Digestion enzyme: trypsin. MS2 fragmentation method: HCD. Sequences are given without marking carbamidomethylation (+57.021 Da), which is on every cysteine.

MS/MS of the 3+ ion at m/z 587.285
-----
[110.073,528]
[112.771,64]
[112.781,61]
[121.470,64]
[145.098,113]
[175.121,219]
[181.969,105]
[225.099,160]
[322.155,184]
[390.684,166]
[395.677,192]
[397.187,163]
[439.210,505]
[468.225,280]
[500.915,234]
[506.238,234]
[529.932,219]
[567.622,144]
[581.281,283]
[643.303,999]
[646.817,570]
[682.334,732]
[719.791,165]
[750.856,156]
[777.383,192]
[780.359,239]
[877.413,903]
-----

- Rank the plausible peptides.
  ATSHAGLSSAPHHMAQ(deam)R (prob. 99%)

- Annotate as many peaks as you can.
  imm. H: 110.073
a2: 145.098
y1: 175.121
int. SH: 225.099
y5(2+): 322.155
y6(2+): 390.684
b4: 397.187
y7(2+): 439.210
b5: 468.225
y14(3+): 500.915
y4: 506.238
p-H2O(3+): 581.281
y5: 643.303
y12(2+): 646.817
y13(2+): 682.334
y14(2+): 750.856
y6: 780.359
y7: 877.413